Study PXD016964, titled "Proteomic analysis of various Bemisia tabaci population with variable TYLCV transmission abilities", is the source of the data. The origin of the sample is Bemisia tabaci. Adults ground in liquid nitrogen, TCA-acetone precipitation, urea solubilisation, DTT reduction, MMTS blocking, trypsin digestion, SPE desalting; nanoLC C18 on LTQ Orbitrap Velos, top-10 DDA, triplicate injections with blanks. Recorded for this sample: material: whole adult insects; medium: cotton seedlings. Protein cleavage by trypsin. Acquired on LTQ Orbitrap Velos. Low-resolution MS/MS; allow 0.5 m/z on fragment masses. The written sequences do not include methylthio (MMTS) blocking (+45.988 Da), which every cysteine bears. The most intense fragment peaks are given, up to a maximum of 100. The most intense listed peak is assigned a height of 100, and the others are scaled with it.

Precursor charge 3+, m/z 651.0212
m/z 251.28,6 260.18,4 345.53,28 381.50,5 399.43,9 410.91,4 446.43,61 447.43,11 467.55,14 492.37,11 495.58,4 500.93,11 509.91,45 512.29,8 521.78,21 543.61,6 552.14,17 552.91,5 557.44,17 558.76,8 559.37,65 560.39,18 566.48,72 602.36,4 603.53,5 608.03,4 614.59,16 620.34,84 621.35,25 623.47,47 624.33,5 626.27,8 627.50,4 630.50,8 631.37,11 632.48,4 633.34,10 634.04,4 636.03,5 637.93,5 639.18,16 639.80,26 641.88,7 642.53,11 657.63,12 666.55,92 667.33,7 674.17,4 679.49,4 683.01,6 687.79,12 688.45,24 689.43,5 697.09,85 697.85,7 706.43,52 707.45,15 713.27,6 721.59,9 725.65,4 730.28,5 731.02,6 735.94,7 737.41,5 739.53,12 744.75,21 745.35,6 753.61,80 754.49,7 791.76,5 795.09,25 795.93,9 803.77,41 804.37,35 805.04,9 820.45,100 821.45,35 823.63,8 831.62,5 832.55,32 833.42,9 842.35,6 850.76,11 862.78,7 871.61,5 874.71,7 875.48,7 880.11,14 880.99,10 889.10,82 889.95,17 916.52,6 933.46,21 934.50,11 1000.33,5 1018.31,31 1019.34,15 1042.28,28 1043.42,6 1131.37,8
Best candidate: LHQIQPDGEINFLTGIR
Estimated probability: 0.99
Formula: C87H139N25O26; Monoisotopic mass: 1950.0323 Da; Cleavages seen: 10 of 16; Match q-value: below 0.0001; From protein: 26S proteasome non-ATPase regulatory subunit 4 (BEMITA_LOCUS1728, A0A9P0A1M1); Protein positions: 74-90; Species: Bemisia tabaci; Order not shown by the fragments: L1-H2, Q3-I4, P6-E9, G15-I16
Annotated peaks:
y4	446.43
y5	559.37
y6	706.43
y7	820.45
y8	933.46
y8²⁺	467.55
y12²⁺	666.55
b2	251.28
b4	492.37
b5	620.34
b9	1018.31
b9²⁺	509.91
b10²⁺	566.48
b11²⁺	623.47
b12²⁺	697.09
b13²⁺	753.61
b14²⁺	803.77
b16²⁺	889.10
b5-H2O	602.36
b9-H2O²⁺	500.93
b10-H2O²⁺	557.44
b14-H2O²⁺	795.09
b16-H2O²⁺	880.11
b15²⁺ or b7	832.55
y4 isotope	447.43
b5 isotope	621.35
y6 isotope	707.45
y7 isotope	821.45
y8 isotope	934.50
b9 isotope	1019.34